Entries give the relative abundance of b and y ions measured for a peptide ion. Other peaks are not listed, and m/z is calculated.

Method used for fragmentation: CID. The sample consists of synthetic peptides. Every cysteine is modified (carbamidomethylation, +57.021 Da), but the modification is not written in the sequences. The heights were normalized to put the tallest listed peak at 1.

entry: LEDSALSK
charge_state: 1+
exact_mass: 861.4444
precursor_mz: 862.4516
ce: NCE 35
x: [243.134,347.229,358.161,418.266,445.193,505.298,516.230,620.325,629.314,716.346,749.368]
rel: [0.01,0.37,0.25,0.18,0.10,1.00,0.55,0.79,0.36,0.27,0.08]
annotation: ["b2+","y3+","b3+","y4+","b4+","y5+","b5+","y6+","b6+","b7+","y7+"]

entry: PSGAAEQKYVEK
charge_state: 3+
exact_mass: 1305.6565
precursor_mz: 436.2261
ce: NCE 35
x: [147.113,185.092,276.155,313.151,333.695,375.224,384.188,385.196,397.724,466.727,497.764,513.230,516.261,533.282,538.287,561.793,580.783,605.309,641.289,666.382,769.384,794.441]
rel: [0.04,0.04,0.02,0.03,0.02,0.03,0.04,0.01,0.11,0.03,0.04,0.11,0.02,0.02,0.11,0.58,0.03,1.00,0.04,0.04,0.01,0.02]
annotation: ["y1+","b2+","y2+","b4+","y5++","y3+","b5+","b8++","y6++","b9++","y8++","b6+","b10++","y9++","y4+","y10++","b11++","y11++","b7+","y5+","b8+","y6+"]

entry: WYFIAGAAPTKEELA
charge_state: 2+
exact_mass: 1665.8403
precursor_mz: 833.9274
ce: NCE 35
x: [350.150,461.224,497.218,589.319,603.819,610.302,659.356,668.340,681.340,690.367,732.862,738.361,740.888,787.420,789.404,809.398,858.457,880.435,929.494,977.488,986.515,1057.552,1078.536,1170.636,1206.631,1317.705,1335.673,1464.716]
rel: [0.02,0.01,0.06,0.03,0.01,0.04,0.04,0.05,0.07,0.02,0.35,0.05,0.02,0.28,1.00,0.15,0.12,0.23,0.03,0.01,0.16,0.11,0.03,0.04,0.02,0.04,0.03,0.12]
annotation: ["b2+","y4+","b3+","y5+","b11++","b4+","y13++","b12++","b5+","y6+","b13++","b6+","y14++","y7+","b14++","b7+","y8+","b8+","y9+","b9+","y10+","y11+","b10+","y12+","b11+","y13+","b12+","b13+"]

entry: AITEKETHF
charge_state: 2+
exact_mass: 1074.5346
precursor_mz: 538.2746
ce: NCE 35
x: [166.086,185.128,286.176,303.145,331.169,387.206,395.690,404.193,415.219,446.214,455.735,502.756,543.314,661.330,672.356,773.404,790.373,891.421,910.463]
rel: [0.02,0.12,0.07,0.09,0.02,0.03,0.02,0.22,0.09,1.00,0.75,0.18,0.02,0.25,0.22,0.11,0.17,0.64,0.06]
annotation: ["y1+","b2+","b3+","y2+","y5++","b7++","y6++","y3+","b4+","y7++","b8++","y8++","b5+","y5+","b6+","b7+","y6+","y7+","b8+"]

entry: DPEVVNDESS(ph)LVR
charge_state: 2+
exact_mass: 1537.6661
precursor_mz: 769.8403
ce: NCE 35
x: [274.187,342.130,385.676,387.271,441.198,443.189,500.211,540.266,549.745,554.270,599.279,641.302,654.309,663.800,712.327,885.371,898.379,985.411,999.414,1098.483,1197.551,1364.562]
rel: [0.04,0.31,0.03,0.03,0.32,0.05,0.02,0.28,0.02,0.06,0.05,0.14,0.19,0.05,1.00,0.14,0.11,0.04,0.43,0.48,0.11,0.08]
annotation: ["y2+","b3+","y6++","y3+","b4+","y7++","y8++","b5+","y9++","y4+","y10++","y5+","b6+","y11++","y12++","y7+","b8+","b9+","y8+","y9+","y10+","b12+"]

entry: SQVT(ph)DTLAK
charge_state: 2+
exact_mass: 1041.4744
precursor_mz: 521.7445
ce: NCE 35
x: [216.098,218.150,274.158,315.166,331.234,414.199,432.282,478.228,496.180,547.309,611.207,712.255,728.323,825.339,827.391,896.376]
rel: [0.67,0.15,0.01,0.23,0.08,0.04,0.16,0.09,0.06,0.17,0.09,0.05,0.52,0.06,1.00,0.16]
annotation: ["b2+","y2+","y5++","b3+","y3+","y7++","y4+","y8++","b4+","y5+","b5+","b6+","y6+","b7+","y7+","b8+"]

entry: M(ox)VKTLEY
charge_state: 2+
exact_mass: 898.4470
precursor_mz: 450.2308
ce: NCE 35
x: [182.081,247.111,295.173,311.124,327.179,359.694,375.206,376.713,424.208,476.254,525.255,589.338,653.350,718.380,752.419]
rel: [0.63,0.07,0.02,0.05,0.02,0.16,0.03,0.02,0.03,0.02,0.02,0.18,0.14,1.00,0.03]
annotation: ["y1+","b2+","b5++","y2+","y5++","b6++","b3+","y6++","y3+","b4+","y4+","b5+","y5+","b6+","y6+"]

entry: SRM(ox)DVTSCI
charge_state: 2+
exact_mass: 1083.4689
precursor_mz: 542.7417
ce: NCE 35
x: [244.140,292.133,353.663,379.165,391.176,397.179,477.194,480.212,499.226,506.203,579.281,605.271,706.319,793.351,841.343,953.382]
rel: [0.01,0.32,0.01,0.27,0.01,0.03,1.00,0.45,0.02,0.04,0.02,0.64,0.44,0.36,0.03,0.14]
annotation: ["b2+","y2+","b6++","y3+","b3+","b7++","b8++","y4+","y8++","b4+","y5+","b5+","b6+","b7+","y7+","b8+"]

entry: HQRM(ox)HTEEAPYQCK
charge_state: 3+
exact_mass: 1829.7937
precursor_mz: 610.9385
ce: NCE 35
x: [266.125,307.143,348.163,353.664,404.188,422.226,435.202,468.709,533.230,563.248,569.261,598.265,617.275,631.777,695.318,698.807,705.295,706.320,762.836,766.355,783.345,807.368,842.851,847.375,895.398,1024.440,1065.453,1125.488,1136.490]
rel: [0.06,0.26,0.07,0.09,0.17,0.06,0.04,0.27,0.30,0.06,1.00,0.05,0.05,0.02,0.68,0.22,0.02,0.10,0.52,0.26,0.32,0.13,0.20,0.27,0.23,0.17,0.01,0.07,0.05]
annotation: ["b2+","y2+","y5++","b5++","b6++","b3+","y3+","b7++","b8++","y9++","b4+","y4+","b10++","y10++","y5+","b11++","y11++","b5+","b12++","y6+","y12++","b6+","b13++","y13++","y7+","y8+","b8+","y9+","b9+"]

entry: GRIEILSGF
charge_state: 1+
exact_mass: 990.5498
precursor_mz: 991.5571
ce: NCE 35
x: [310.140,327.214,423.224,456.257,536.308,569.341,665.350,682.425,769.457,778.435,826.478,934.536]
rel: [0.32,0.08,0.13,1.00,0.10,0.35,0.43,0.54,0.33,0.05,0.82,0.07]
annotation: ["y3+","b3+","y4+","b4+","y5+","b5+","y6+","b6+","b7+","y7+","b8+","y8+"]

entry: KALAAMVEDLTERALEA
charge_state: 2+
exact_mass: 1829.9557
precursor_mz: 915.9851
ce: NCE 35
x: [313.223,384.261,451.751,455.298,465.242,559.320,586.338,623.320,685.407,688.362,714.879,724.359,750.398,759.877,789.410,806.940,814.449,816.419,851.938,871.461,902.494,929.476,1017.521,1042.560,1143.608,1146.564,1245.632,1272.650,1376.673,1428.752,1447.710,1499.789,1518.747,1612.873,1631.831,1702.868]
rel: [0.02,0.03,0.01,0.07,0.01,0.08,0.09,0.02,0.13,0.07,0.47,0.02,0.25,0.12,0.13,0.62,0.14,0.02,0.01,1.00,0.13,0.09,0.12,0.06,0.05,0.22,0.19,0.03,0.14,0.02,0.09,0.01,0.05,0.02,0.03,0.02]
annotation: ["b3+","b4+","y8++","b5+","b9++","y5+","b6+","y11++","b7+","y6+","b13++","y13++","b14++","y14++","y7+","b15++","b8+","y15++","y16++","b16++","y8+","b9+","y9+","b10+","b11+","y10+","y11+","b12+","y12+","b13+","y13+","b14+","y14+","b15+","y15+","y16+"]

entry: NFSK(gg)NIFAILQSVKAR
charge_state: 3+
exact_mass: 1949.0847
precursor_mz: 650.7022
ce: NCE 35
x: [246.156,262.119,344.709,374.251,401.251,457.793,473.319,493.311,518.764,560.352,566.846,575.306,591.289,623.388,680.409,688.410,705.331,739.394,788.928,801.494,818.416,844.994,888.494,914.578,918.528,985.615,1036.521,1132.684,1149.605]
rel: [0.07,0.14,0.02,0.09,0.14,0.09,0.09,0.05,0.07,0.23,0.16,0.14,0.07,0.21,0.77,0.28,0.02,0.02,0.05,0.86,0.05,1.00,0.05,0.07,0.05,0.05,0.07,0.05,0.02]
annotation: ["y2+","b2+","y6++","y3+","y7++","y8++","y4+","y9++","b8++","y5+","y10++","b9++","b4+","y11++","y12++","y6+","b5+","b12++","b13++","y7+","b6+","y14++","b15++","y8+","y15++","y9+","b8+","y10+","b9+"]